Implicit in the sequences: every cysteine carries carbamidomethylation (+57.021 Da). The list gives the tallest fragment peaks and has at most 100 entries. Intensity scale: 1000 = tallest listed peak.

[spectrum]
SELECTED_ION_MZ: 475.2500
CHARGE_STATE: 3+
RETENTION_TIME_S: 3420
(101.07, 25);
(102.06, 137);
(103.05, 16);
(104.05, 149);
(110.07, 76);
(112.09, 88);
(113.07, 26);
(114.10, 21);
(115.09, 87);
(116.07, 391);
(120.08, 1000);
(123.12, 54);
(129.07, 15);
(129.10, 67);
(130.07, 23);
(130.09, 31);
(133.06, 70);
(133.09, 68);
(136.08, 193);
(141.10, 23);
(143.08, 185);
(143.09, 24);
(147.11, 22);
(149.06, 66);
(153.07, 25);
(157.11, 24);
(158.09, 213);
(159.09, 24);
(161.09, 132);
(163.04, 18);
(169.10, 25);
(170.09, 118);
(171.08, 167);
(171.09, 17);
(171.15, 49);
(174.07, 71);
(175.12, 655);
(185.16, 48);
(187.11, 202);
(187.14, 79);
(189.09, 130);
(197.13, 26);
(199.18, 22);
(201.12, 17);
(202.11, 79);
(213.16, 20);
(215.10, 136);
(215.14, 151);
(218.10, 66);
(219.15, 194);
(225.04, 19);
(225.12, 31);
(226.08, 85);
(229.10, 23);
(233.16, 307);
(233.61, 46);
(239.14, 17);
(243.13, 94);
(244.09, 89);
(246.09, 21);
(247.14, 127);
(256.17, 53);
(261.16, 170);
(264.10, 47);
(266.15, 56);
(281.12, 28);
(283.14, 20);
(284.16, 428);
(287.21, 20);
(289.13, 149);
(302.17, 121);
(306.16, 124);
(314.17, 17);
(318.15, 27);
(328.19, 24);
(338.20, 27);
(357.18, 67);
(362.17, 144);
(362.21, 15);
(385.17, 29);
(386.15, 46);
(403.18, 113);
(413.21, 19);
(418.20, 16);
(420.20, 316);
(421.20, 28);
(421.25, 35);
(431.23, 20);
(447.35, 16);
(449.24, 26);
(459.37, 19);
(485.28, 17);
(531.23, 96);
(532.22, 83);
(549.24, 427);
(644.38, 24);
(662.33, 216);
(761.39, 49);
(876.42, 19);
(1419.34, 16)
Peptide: STLFVDVLENMR 0.90
Formula: C62H102N16O20S
Theoretical neutral mass: 1422.7177 Da
Matched intensity: 73%
Source protein: Protocadherin Fat 4 (FAT4, Q6V0I7)
Residues: 1318-1329
Organism: Homo sapiens
Precursor neutral mass: 1422.728 Da
Stretches of unproven order: S1-T2
Assignments:
ion	m/z
imm(E)	102.06
imm(M)	104.05
imm(R-17)	112.09
imm(F)	120.08
y1-18	157.11
y1-17	158.09
a2	161.09
b2-18	171.08
y1	175.12
VL-28 internal	185.16
VD-28 internal	187.11
TL-28 internal	187.14
b2	189.09
TL-18 internal	197.13
VL internal	213.16
VD internal	215.10
TL internal	215.14
NM-28 internal	218.10
FV-28 internal	219.15
LE-18 internal	225.12
EN-18 internal	226.08
LF-28 internal	233.16
LE internal	243.13
EN internal	244.09
NM internal	246.09
FV internal	247.14
LF internal	261.16
b3-18	284.16
y2-17	289.13
b3	302.17
y2	306.16
VDV internal	314.17
DVL internal	328.19
LEN internal	357.18
FVD internal	362.17
TLF internal	362.21
y3-17	403.18
y3	420.20
b4-18	431.23
b4	449.24
y4-18	531.23
y4-17	532.22
y4	549.24
y5	662.33
y6	761.39
y7	876.42

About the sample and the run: In terms of species, the sample is from Homo sapiens. The study asks whether protein cargo in exosomes stays ubiquitylated, by profiling the proteome and ubiquitylation sites of human urinary exosomes. Exosome proteins were fractionated and analysed as a total proteome. Ubiquitin-remnant peptides were enriched by immunoprecipitation to map ubiquitylation sites and linkage types. Sample conditions: material: urinary exosomes. Proteins were subjected to digestion with trypsin. MS/MS fragmentation: HCD.